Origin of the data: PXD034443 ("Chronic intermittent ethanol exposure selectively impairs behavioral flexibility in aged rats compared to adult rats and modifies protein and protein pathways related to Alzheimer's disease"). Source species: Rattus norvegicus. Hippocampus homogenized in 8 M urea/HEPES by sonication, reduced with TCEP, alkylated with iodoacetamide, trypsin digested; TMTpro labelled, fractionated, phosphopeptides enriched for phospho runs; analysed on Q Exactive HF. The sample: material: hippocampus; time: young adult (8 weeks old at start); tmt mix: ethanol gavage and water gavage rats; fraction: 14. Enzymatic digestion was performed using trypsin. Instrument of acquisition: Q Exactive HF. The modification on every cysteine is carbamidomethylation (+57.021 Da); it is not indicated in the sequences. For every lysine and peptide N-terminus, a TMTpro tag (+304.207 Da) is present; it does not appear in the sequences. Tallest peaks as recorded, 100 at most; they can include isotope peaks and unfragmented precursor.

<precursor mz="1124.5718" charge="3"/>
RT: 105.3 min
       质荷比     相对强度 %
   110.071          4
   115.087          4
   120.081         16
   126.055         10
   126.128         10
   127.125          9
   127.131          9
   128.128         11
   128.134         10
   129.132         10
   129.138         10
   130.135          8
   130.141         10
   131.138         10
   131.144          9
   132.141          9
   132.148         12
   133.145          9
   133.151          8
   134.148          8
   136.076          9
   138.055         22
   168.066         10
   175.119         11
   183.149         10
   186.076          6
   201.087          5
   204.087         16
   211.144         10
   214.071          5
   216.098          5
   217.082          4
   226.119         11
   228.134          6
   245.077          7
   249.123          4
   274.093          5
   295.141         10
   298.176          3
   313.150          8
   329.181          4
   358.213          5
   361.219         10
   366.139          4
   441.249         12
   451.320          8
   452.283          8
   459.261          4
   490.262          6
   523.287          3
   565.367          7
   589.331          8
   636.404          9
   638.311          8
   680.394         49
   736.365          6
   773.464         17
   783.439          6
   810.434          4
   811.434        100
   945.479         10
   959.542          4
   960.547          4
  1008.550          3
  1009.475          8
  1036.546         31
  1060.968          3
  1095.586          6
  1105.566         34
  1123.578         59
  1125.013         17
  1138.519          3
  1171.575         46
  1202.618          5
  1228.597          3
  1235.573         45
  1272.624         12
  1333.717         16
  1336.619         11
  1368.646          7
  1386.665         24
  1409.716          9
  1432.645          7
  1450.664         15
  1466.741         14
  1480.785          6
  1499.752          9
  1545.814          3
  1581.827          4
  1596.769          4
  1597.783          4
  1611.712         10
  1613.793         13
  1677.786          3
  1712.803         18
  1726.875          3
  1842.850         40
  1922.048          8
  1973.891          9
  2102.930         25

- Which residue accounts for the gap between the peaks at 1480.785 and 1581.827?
  They sit 101.042 apart, and that matches threonine (T) (residue mass 101.048).

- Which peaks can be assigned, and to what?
  175.119 (y1+ +R) | 361.219 (y3+ +SV) | 490.262 (y4+ +E) | 589.331 (y5+ +V) | 736.365 (y6+ +M[+15.9949]) | 1009.475 (y8+ +SW) | 1138.519 (y9+ +E) | 1235.573 (y10+ +P) | 1336.619 (y11+ +T) | 1450.664 (y12+ +N) | 1677.786 (y14+ +NL) | 452.283 (b1+ +F) | 565.367 (b2+ +L) | 680.394 (b3+ +D) | 811.434 (b4+ +M) | 1036.546 (b6+ +PQ) | 1333.717 (b9+ +SPL) | 1480.785 (b10+ +F) | 1581.827 (b11+ +T) | 1922.048 (b14+ +LNL) | 945.479 (y8-CH4SO+) | 1171.575 (y10-CH4SO+) | 1386.665 (y12-CH4SO+) | 1432.645 (y12-H2O+) | 1499.752 (y13-CH4SO+) | 1613.793 (y14-CH4SO+) | 1726.875 (y15-CH4SO+) | 1272.624 (y22-NH3++) | 1105.566 (b7-H2O+) | 1202.618 (b8-H2O+) | 783.439 (a4+) | 1008.550 (a6+) | 183.149 (internal PL-CO) | 211.144 (internal PL) | 216.098 (internal QS) | 217.082 (internal ES) | 226.119 (internal PQ) | 228.134 (internal LN) | 249.123 (internal FT) | 295.141 (internal PQS-H2O) | 298.176 (internal SPL) | 313.150 (internal PQS) | 329.181 (internal TLN) | 358.213 (internal PLF) | 459.261 (internal PLFT) | 523.287 (internal PQSPL) | 120.081 (imm F) | 126.128 (reporter) | 127.125 (reporter) | 127.131 (reporter) | 128.128 (reporter) | 128.134 (reporter) | 129.132 (reporter) | 129.138 (reporter) | 130.135 (reporter) | 130.141 (reporter) | 131.138 (reporter) | 131.144 (reporter) | 132.141 (reporter) | 132.148 (reporter) | 133.145 (reporter) | 133.151 (reporter) | 134.148 (reporter)

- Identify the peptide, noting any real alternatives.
  FLDMPQSPLFTLNLNTPESWM[+15.9949]VESVR 99%

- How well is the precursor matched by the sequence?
  Taking 1124.5707 as the calculated m/z, the error equals +1.0 ppm.

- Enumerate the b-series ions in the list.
  b1, b2, b3, b4, b6, b9, b10, b11 and b14.

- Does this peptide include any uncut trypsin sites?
  No.

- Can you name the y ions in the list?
  y1, y3, y4, y5, y6, y8, y9, y10, y11, y12 and y14.